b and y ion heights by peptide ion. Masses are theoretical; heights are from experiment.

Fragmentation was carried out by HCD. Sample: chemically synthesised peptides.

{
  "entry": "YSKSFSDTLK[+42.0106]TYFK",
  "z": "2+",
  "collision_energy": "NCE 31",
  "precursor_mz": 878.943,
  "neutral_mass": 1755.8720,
  "mz": [1378.689, 1144.589, 753.896, 1291.657, 558.292, 294.181, 466.230, 942.529, 728.398, 797.412, 1057.556, 457.245, 147.113, 379.198, 841.482, 251.103, 613.298, 815.357, 1506.784, 1029.489, 1300.642, 1199.594, 700.330, 1463.705, 600.301, 650.825, 916.405, 1593.816],
  "i": [100, 74, 67, 56, 44, 39, 35, 32, 31, 30, 29, 24, 17, 17, 13, 10, 9, 8, 8, 6, 6, 5, 4, 3, 2, 2, 2, 2],
  "ion": ["y11", "y9", "y12++", "y10", "y4", "y2", "b4", "y7", "y5", "y13++", "y8", "y3", "y1", "b3", "y6", "b2", "b5", "b7", "y12", "b9", "b11", "b10", "b6", "b12", "b10++", "b11++", "b8", "y13"]
}

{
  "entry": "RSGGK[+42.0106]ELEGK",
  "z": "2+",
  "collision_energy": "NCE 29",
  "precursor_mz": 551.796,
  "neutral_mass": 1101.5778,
  "mz": [899.458, 204.134, 657.331, 770.416, 956.480, 147.113, 333.177, 446.261, 528.289, 329.169, 385.711, 946.484, 450.233, 264.648, 478.743],
  "i": [100, 96, 60, 43, 33, 23, 17, 16, 15, 13, 6, 5, 3, 2, 2],
  "ion": ["b8", "y2", "b6", "b7", "b9", "y1", "y3", "y4", "b5", "b6++", "b7++", "y9", "b8++", "b5++", "b9++"]
}

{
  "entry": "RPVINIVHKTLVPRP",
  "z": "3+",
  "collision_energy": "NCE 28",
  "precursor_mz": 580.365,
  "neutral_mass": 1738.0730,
  "mz": [580.357, 529.335, 682.425, 474.293, 792.509, 465.288, 810.520, 581.377, 693.441],
  "i": [100, 6, 4, 3, 3, 2, 2, 1, 1],
  "ion": ["b5", "b9++", "y6", "y8++", "b7", "b8++", "y7", "y5", "b6"]
}

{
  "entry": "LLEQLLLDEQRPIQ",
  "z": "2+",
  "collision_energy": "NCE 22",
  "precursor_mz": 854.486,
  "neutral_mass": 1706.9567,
  "mz": [998.527, 357.213, 885.442, 1111.611, 597.361, 710.445, 823.529, 513.314, 641.373, 1352.753, 1351.758, 770.416, 484.277, 741.402, 781.451, 676.880, 938.556, 147.076, 1224.695, 227.175, 356.218, 1481.796],
  "i": [100, 88, 80, 70, 63, 52, 48, 46, 44, 44, 38, 32, 27, 26, 22, 20, 19, 18, 18, 17, 16, 15],
  "ion": ["y8", "y3", "y7", "y9", "b5", "b6", "b7", "y4", "y5", "y11", "b11", "y6", "b4", "y12++", "b13++", "y11++", "b8", "y1", "y10", "b2", "b3", "y12"]
}

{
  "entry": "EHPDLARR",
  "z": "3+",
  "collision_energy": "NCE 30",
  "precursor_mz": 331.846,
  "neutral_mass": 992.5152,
  "mz": [364.214, 258.174, 175.119, 267.109, 315.688, 630.368, 402.257, 515.341, 432.744],
  "i": [100, 60, 16, 13, 9, 5, 3, 3, 1],
  "ion": ["y6++", "y4++", "y1", "b2", "y5++", "y5", "y3", "y4", "y7++"]
}

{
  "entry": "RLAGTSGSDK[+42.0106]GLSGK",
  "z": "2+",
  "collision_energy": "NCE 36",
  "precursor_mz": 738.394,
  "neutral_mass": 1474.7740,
  "mz": [845.411, 291.166, 1072.538, 204.134, 147.113, 1185.622, 461.272, 631.377, 1015.517, 536.773, 1272.654, 404.250, 730.384, 341.230, 1329.676, 586.331, 643.352, 1206.596, 398.251, 499.299],
  "i": [100, 94, 85, 50, 27, 25, 23, 21, 20, 18, 15, 12, 12, 6, 6, 4, 4, 4, 3, 3],
  "ion": ["b9", "y3", "b11", "y2", "y1", "b12", "y5", "y6", "b10", "b11++", "b13", "y4", "b8", "b3", "b14", "b6", "b7", "y13", "b4", "b5"]
}

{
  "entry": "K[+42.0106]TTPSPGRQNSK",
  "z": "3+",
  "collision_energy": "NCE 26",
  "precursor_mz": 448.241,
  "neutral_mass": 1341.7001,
  "mz": [536.281, 485.757, 586.805, 272.160, 393.714, 437.230, 786.422, 373.208, 970.506, 147.113, 873.454, 234.145, 557.293, 689.369],
  "i": [100, 80, 35, 16, 16, 12, 11, 9, 6, 5, 5, 3, 1, 1],
  "ion": ["y10++", "y9++", "y11++", "b2", "y7++", "y8++", "y7", "b3", "y9", "y1", "y8", "y2", "b5", "y6"]
}

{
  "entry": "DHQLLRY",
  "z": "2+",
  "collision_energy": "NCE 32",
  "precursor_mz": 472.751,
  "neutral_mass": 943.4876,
  "mz": [692.409, 253.093, 564.350, 415.238, 381.152, 451.266, 382.214, 338.182, 494.236, 182.081, 607.320],
  "i": [100, 93, 47, 32, 18, 16, 13, 9, 6, 2, 2],
  "ion": ["y5", "b2", "y4", "y6++", "b3", "y3", "b6++", "y2", "b4", "y1", "b5"]
}

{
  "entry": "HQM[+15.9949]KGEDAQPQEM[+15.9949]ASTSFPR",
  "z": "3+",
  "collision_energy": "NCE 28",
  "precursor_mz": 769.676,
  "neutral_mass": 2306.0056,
  "mz": [633.793, 1041.467, 1266.578, 521.225, 694.352, 912.424, 698.302, 765.389, 272.172, 457.195, 842.346, 607.320, 771.819, 807.338, 266.125, 506.272, 569.751, 1169.526, 419.240, 421.677, 850.854, 944.894, 1018.428, 413.160, 1021.451],
  "i": [100, 48, 24, 18, 12, 11, 10, 10, 8, 7, 6, 4, 4, 4, 3, 3, 3, 3, 2, 2, 2, 2, 2, 1, 1],
  "ion": ["y11++", "y9", "y11", "b9++", "y6", "y8", "b12++", "y7", "y2", "b8++", "b7", "y5", "b13++", "b14++", "b2", "y4", "b10++", "y10", "y3", "b7++", "b15++", "b17++", "b18++", "b3", "y18++"]
}

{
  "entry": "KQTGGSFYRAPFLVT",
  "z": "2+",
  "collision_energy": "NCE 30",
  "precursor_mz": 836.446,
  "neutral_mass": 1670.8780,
  "mz": [727.383, 776.917, 1415.732, 670.841, 1314.684, 257.161, 358.208, 1543.790, 219.134, 1096.553, 1257.663, 966.541, 1113.609, 1453.759, 803.477, 576.339, 1025.516, 1200.641, 1340.675, 548.780, 597.307, 706.352, 120.066, 415.230, 472.251, 647.376, 772.399, 559.283, 869.415, 332.218, 513.262],
  "i": [100, 96, 69, 35, 28, 22, 19, 15, 12, 10, 9, 8, 8, 8, 7, 6, 6, 6, 6, 5, 5, 4, 3, 3, 3, 3, 3, 2, 2, 1, 1],
  "ion": ["b13++", "b14++", "y13", "b12++", "y12", "b2", "b3", "y14", "y2", "b10", "y11", "y8", "y9", "b13", "y7", "y5", "b9", "y10", "b12", "b10++", "b11++", "b7", "y1", "b4", "b5", "y6", "y14++", "b6", "b8", "y3", "b9++"]
}